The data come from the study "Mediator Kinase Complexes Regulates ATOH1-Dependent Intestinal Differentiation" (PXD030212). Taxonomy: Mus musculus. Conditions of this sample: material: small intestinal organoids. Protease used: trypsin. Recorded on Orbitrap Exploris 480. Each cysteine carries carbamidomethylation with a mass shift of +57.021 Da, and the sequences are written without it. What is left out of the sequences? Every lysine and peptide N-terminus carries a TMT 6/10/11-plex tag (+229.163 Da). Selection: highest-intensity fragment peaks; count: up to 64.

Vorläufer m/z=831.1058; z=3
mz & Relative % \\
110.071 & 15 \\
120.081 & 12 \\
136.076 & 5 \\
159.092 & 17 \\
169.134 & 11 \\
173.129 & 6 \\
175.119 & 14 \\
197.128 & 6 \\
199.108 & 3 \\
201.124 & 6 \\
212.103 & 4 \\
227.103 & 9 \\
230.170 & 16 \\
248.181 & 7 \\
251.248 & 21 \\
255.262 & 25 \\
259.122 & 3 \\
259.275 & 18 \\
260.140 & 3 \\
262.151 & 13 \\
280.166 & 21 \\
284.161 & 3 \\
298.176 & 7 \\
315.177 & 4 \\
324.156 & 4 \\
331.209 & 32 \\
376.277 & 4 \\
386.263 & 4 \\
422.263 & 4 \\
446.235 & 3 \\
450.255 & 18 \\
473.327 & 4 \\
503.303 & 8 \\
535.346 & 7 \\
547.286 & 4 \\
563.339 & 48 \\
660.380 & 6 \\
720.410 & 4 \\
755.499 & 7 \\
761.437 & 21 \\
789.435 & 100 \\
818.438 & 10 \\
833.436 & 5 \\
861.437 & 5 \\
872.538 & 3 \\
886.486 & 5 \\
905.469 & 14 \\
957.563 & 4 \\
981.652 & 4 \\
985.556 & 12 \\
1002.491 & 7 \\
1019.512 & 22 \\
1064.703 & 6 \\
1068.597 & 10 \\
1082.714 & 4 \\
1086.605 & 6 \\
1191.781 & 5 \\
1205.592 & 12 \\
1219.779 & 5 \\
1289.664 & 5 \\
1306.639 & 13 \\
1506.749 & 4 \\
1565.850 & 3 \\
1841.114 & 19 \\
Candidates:
1) GYLPEPVTVTWNSGTLTN(+0.98)GVR - 0.99
Modifications: deamidation on N18 | Formula: C109[13C]4H176N27[15N]O35 | Mass error: -0.1 ppm | Bond coverage: 15 of 20 | Measured neutral mass: 2490.296 Da | Residues whose order the peaks leave open: G1-Y2, P4-E5, G14-L16, G19-V20
Fragment assignments:
789.44  b5+
563.34  b3+
331.21  y3+
1019.51  y10+
280.17  internal PVT-H2O
761.44  a5+
450.26  b2+
159.09  W immonium
230.17  intact tag
905.47  y9+
175.12  y1+
1306.64  y12+
985.56  b7+
1205.59  y11+
169.13  internal PV-CO
818.44  y8+
1068.60  b8-H2O+
227.10  internal PE
298.18  internal PVT
535.35  a3+
1002.49  y10-NH3+
1086.61  b8+
173.13  internal VT-CO
197.13  internal PV
201.12  internal VT
136.08  Y immonium
886.49  b6+
1506.75  y14+
957.56  a7+
547.29  y5+
422.26  a2+
324.16  internal PEP
199.11  internal PE-CO
446.24  y4+